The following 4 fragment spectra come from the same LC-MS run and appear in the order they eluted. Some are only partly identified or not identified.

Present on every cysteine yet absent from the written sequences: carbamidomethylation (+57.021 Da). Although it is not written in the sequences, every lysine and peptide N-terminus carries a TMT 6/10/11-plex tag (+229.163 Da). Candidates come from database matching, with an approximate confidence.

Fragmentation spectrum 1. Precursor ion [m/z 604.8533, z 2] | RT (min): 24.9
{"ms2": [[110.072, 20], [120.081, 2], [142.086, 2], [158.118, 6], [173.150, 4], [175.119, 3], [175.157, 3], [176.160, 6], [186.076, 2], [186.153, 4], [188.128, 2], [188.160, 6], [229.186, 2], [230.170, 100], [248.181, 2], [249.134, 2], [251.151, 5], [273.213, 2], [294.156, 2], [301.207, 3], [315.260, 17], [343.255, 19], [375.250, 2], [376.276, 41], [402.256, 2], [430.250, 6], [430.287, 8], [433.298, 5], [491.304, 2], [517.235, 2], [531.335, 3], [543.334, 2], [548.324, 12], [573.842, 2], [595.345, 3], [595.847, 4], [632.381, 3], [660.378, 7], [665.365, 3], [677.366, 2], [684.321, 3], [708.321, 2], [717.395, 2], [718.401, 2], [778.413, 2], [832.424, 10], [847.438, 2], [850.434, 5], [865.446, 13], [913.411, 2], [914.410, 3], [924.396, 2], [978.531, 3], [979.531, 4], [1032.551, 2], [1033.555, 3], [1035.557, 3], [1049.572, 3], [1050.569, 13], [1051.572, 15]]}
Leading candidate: ISTEGDK selected as M+1, very high
Calculated mass: 1206.6862 Da; Organism: Mus musculus; Observed mass: 1207.692 Da (M+1 peak)
Assignments: intact tag 230.170, a1+ 315.260, b1+ 343.255, y1+ 376.276, b2+ 430.287, y2+ 491.304, b3+ 531.335, y3+ 548.324, prec-H2O++ 595.345, prec-H2O++ M+1 595.847, a4+ 632.381, b4+ 660.378, y4+ 677.366, b5+ 717.395, b5+ M+1 718.401, y5+ 778.413, b6+ 832.424, y6-H2O+ 847.438, y6+ 865.446

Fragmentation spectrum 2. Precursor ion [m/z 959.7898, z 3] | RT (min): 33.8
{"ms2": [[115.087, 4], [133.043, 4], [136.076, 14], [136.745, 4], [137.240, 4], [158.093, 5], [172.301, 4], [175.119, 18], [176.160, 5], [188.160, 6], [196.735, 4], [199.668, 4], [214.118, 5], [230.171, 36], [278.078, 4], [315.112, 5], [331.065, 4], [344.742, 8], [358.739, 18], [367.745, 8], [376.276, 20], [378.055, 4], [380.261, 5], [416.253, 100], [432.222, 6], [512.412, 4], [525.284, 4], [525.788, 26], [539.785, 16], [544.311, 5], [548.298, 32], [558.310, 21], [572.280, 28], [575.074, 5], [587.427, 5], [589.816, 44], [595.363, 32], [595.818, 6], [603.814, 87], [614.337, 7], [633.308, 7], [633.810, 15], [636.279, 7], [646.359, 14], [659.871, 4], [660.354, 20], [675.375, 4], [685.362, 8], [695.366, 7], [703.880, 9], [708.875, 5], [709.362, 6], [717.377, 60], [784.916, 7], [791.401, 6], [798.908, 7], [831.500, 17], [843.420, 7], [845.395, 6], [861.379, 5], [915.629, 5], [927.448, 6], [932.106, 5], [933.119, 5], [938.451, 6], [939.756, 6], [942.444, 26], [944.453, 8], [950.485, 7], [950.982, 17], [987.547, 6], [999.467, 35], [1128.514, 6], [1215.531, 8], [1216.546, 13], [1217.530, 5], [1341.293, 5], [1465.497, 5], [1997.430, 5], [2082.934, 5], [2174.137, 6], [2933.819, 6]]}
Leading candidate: KEDSCQLNYSEGPCLGM(+15.99)QER selected as M+2, very high
Calculated mass: 2874.3352 Da; Organism: Mus musculus; Observed mass: 2876.348 Da (M+2 peak)
Assignments: immonium C(cam) 133.043, immonium Y 136.076, y1-NH3+ 158.093, y1+ 175.119, intact tag 230.171, internal GPC 315.112, b2++ 358.739, b3++ 416.253, y3+ 432.222, b5++ 539.785, y5-CH4SO+ 572.280, b1+ 587.427, b6++ 603.814, y5+ 636.279, b7++ 660.354, y6-CH4SO+ 685.362, b8++ 717.377, b9++ 798.908, b3+ 831.500, y7-CH4SO+ 845.395, y8-CH4SO+ 942.444, y9-CH4SO+ 999.467, y10-CH4SO+ 1128.514

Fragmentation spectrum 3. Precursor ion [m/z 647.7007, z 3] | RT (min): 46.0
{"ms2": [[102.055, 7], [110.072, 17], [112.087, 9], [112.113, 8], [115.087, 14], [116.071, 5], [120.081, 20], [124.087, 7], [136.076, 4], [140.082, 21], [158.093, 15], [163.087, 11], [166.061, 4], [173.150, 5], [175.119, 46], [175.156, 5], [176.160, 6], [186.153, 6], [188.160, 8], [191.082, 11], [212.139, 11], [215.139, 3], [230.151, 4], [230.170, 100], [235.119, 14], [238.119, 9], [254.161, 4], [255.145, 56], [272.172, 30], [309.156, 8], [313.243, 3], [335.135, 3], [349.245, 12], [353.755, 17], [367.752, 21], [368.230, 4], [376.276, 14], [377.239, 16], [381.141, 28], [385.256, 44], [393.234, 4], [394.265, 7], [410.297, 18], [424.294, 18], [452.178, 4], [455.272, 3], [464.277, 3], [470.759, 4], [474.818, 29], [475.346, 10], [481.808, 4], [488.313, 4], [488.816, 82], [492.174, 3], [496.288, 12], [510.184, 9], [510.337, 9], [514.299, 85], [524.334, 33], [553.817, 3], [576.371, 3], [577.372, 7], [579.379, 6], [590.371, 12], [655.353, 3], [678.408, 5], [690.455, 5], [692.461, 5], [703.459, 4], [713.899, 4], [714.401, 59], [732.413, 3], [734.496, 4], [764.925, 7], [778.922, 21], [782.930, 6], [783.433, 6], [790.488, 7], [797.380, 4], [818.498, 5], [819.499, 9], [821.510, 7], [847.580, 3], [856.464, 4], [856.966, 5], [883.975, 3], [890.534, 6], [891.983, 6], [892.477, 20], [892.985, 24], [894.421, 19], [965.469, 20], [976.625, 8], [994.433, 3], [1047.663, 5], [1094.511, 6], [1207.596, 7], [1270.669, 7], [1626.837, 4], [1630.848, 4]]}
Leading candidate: FKLEAPDAD(-18.01)ELPR, low; else FKLEAPD(-18.01)ADELPR, low
Organism: Mus musculus; Observed mass: 1940.080 Da
Assignments (best match): immonium E 102.055, immonium R-NH3 112.087, immonium F 120.081, y1-NH3+ 158.093, y1+ 175.119, intact tag 230.170, y2-H2O+ 254.161, y2-NH3+ 255.145, y2+ 272.172, a1+ 349.245, b2++ 367.752, y3-NH3+ 368.230, b1+ 377.239, internal PDAD(-18.01) 381.141, y3+ 385.256, b3++ 424.294, b4++ 488.816, y4-H2O+ 496.288, internal PDAD(-18.01)E 510.184, y4+ 514.299, b5++ 524.334, b9++ 714.401, b2+ 734.496, b10++ 778.922, y12++ 782.930, y12++ M+1 783.433, y7+ 797.380, b3+ 847.580, y9+ 965.469, b4+ 976.625, b5+ 1047.663, y10+ 1094.511, y11+ 1207.596

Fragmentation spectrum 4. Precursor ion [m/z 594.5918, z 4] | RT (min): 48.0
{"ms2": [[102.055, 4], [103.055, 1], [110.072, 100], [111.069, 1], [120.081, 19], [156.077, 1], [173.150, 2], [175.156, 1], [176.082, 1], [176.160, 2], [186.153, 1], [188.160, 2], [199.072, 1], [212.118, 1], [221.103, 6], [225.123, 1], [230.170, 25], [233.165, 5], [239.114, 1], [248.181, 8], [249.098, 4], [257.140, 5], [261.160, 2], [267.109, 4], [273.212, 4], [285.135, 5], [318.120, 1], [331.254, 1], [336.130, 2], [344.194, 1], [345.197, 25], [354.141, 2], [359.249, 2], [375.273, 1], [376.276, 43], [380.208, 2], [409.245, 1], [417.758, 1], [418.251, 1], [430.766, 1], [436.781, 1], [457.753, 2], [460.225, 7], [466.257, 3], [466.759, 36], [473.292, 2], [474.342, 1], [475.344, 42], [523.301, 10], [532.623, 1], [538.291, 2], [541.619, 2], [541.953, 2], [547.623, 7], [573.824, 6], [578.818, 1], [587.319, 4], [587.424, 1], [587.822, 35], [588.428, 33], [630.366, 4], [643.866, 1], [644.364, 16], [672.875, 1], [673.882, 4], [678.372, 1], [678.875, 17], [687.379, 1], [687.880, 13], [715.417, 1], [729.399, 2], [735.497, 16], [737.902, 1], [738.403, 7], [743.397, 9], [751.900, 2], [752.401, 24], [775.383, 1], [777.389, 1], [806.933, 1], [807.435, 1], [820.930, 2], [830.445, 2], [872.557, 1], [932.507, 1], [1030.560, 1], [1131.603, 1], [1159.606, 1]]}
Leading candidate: N(+0.98)DKDIELSEHFLVK, very high
Calculated mass: 2374.3353 Da; Organism: Mus musculus; Observed mass: 2374.338 Da
Assignments: immonium E 102.055, immonium H 110.072, immonium F 120.081, intact tag 230.170, internal FL-CO 233.165, internal EH-CO 239.114, internal EH-H2O 249.098, internal HF-CO 257.140, internal FL 261.160, internal EH 267.109, internal HF 285.135, internal SEH-H2O 336.130, b1+ 345.197, internal SEH 354.141, y1-NH3+ 359.249, y1+ 376.276, b3++ 409.245, y5++ 436.781, b4-H2O++ 457.753, b2+ 460.225, b4++ 466.759, internal DK 473.292, y2+ 475.344, b5++ 523.301, b10+++ 547.623, b6-H2O++ 578.818, b6++ 587.822, y3+ 588.428, b7++ 644.364, b8-H2O++ 678.875, b8++ 687.880, internal KDIE 715.417, y4+ 735.497, b9-H2O++ 743.397, b9++ 752.401, b10++ 820.930, y5+ 872.557, b4+ 932.507

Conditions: Sample origin: Mus musculus. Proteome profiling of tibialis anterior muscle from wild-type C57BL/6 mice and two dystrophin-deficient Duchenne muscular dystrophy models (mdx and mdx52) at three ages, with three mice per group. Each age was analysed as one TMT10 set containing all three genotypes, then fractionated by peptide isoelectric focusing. Sample conditions: strain: C57BL/6 background; material: tibialis anterior muscle; health: mixed: healthy and Duchenne muscular dystrophy models; multiplexed genotypes: wild type, mdx, mdx52 (3 mice each); fraction: IEF fraction 41. The peptides come from proteins digested with trypsin. How were the spectra acquired? On Q Exactive, using HCD.